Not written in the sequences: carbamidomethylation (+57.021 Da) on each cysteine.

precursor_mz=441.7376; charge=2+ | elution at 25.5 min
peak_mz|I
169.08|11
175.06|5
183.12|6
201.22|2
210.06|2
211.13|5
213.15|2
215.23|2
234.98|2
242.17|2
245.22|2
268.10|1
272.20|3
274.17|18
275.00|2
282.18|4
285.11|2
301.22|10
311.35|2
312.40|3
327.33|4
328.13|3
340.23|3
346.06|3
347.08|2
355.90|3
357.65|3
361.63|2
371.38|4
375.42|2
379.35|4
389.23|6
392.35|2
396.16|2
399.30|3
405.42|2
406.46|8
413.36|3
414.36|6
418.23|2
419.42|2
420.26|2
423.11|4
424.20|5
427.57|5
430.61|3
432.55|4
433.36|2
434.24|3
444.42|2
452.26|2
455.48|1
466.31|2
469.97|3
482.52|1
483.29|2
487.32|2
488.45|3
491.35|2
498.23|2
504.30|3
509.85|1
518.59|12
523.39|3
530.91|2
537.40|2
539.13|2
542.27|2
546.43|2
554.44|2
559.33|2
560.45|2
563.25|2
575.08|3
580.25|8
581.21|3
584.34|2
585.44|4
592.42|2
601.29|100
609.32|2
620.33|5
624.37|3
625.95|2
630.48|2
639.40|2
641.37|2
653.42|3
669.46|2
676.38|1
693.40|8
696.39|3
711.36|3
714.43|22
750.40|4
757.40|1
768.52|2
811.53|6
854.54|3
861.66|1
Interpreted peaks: y(1) +R 175.06 | y(2) +V 274.17 | y(3) +D 389.23 | y(4) +D 504.30 | y(5) +P 601.29 | y(5)^2 301.22 | y(6) +L 714.43 | y(7) +P 811.53 | b(2) +AP 169.08 | b(3) +L 282.18 | b(4) +P 379.35 | y(6)-H2O 696.39
First choice: APLPDDVR
Estimated confidence: very high
Calculated monoisotopic mass: 881.4607 Da; Explained intensity: 44%; Neutral mass: 881.461 Da; Stretches of unproven order: none

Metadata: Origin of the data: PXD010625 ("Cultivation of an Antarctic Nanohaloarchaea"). Peptides were produced with trypsin as the protease. Tandem mass spectra were obtained on Orbitrap Fusion Lumos. Fragment masses are of low resolution, good to about 0.5 m/z.